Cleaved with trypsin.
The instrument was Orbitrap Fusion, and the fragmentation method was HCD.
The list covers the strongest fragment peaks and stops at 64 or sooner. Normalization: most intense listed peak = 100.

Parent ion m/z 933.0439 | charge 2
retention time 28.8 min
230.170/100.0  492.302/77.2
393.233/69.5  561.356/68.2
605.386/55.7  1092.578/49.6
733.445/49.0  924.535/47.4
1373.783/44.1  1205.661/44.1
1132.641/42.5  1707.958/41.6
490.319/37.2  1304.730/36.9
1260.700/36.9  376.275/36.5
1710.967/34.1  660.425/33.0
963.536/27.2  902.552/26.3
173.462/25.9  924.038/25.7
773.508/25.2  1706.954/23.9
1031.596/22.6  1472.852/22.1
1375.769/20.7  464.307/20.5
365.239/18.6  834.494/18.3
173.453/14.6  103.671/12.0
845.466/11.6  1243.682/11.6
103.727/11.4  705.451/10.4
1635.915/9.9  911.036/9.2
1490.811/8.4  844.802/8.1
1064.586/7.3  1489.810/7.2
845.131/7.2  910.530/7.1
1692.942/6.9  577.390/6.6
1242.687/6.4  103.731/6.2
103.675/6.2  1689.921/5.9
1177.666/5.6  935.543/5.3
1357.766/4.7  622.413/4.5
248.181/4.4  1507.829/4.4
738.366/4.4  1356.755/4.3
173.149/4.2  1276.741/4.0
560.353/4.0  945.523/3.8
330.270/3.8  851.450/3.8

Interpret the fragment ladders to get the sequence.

Neutral mass 1864.073 Da (precursor m/z 933.0439, 2+).

y ions: C-terminus first, starting mass water plus a proton (19.018):
y1 376.275: +357.257 = K(+229.16)
y2 490.319: +114.044 = N
y3 561.356: +71.037 = A
y4 660.425: +99.069 = V
y5 773.508: +113.083 = L/I
y6 902.552: +129.044 = E
y7 1031.596: +129.044 = E
y8 1132.641: +101.045 = T
y9 1260.700: +128.059 = Q
y10 1373.783: +113.083 = L/I
y11 1472.852: +99.069 = V
Final y -> MH+: 392.23 = Y with the terminal +229.16

We read the b series from the N-terminus, starting from a proton (1.007):
b1 393.233: +392.226 = Y with the terminal +229.16
b2 492.302: +99.069 = V
b3 605.386: +113.084 = L/I
b4 733.445: +128.059 = Q
b5 834.494: +101.049 = T
b6 963.536: +129.042 = E
b7 1092.578: +129.042 = E
b8 1205.661: +113.083 = L/I
b9 1304.730: +99.069 = V
b10 1375.769: +71.039 = A
b11 1489.810: +114.041 = N
(MH+ - H2O) less the final b ion: 357.26 = K(+229.16)

The match is the peptide (tmt)-YVLQTEELVANK(tmt). Its calculated mass is 1864.071 Da. Note that the steps do not separate L from I.

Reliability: almost certain
Assignments: 376.275 (y1+); 490.319 (y2+); 561.356 (y3+); 660.425 (y4+); 773.508 (y5+); 902.552 (y6+); 1031.596 (y7+); 1132.641 (y8+); 1260.700 (y9+); 1373.783 (y10+); 1472.852 (y11+); 393.233 (b1+); 492.302 (b2+); 605.386 (b3+); 733.445 (b4+); 834.494 (b5+); 963.536 (b6+); 1092.578 (b7+); 1205.661 (b8+); 1304.730 (b9+); 1375.769 (b10+); 1489.810 (b11+); 1242.687 (y9-H2O+); 1243.682 (y9-NH3+); 1356.755 (y10-NH3+); 945.523 (b6-H2O+); 1357.766 (b10-H2O+); 365.239 (a1+); 464.307 (a2+); 577.390 (a3+); 705.451 (a4+); 935.543 (a6+); 1064.586 (a7+); 1177.666 (a8+); 1276.741 (a9+); 924.038 (parent-H2O++); 924.535 (parent-NH3++); 230.170 (cleaved tag); 1490.811 (b11+ M+1)